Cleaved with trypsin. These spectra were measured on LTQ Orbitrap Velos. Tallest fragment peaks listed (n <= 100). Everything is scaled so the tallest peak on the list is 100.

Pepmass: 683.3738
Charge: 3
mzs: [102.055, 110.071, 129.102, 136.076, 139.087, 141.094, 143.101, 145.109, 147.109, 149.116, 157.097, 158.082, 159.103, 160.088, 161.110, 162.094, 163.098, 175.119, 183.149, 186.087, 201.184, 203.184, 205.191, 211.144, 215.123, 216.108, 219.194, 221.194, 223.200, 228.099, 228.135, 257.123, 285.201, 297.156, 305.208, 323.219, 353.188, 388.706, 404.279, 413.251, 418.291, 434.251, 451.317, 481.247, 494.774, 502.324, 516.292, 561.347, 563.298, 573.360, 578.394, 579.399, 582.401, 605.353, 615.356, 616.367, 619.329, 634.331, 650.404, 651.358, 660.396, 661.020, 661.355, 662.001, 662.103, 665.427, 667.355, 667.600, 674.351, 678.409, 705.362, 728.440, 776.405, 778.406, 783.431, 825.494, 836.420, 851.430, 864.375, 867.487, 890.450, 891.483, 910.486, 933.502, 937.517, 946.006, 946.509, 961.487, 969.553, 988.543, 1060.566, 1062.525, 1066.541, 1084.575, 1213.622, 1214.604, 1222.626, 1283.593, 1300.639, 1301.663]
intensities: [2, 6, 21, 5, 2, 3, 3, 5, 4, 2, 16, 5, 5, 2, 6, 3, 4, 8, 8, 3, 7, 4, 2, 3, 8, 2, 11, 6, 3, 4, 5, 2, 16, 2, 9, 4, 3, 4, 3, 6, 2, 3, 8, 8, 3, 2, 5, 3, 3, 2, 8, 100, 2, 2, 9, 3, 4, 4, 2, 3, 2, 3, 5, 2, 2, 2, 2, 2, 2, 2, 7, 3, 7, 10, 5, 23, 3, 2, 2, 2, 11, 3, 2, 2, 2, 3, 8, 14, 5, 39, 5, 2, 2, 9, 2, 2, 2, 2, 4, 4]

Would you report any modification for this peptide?
The answer is yes: an iTRAQ 8-plex tag on the N-terminus.

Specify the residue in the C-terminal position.
Arginine, written R.

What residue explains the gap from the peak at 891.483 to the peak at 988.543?
Observed 97.060, residue mass 97.053, matched to proline (P).

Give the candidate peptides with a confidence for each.
(itraq8)-EEAAANAVPISTTSGGIR (99%)

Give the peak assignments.
imm E (102.055), y1 (175.119), b1 (434.251), y10(2+) (494.774), b2 (563.298), b3 (634.331), y7-17 (674.351), b4 (705.362), b5 (776.405), y8 (778.406), b6 (890.450), y9 (891.483), b7 (961.487), y10 (988.543), b8 (1060.566)

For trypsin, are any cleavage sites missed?
Missed sites: 0.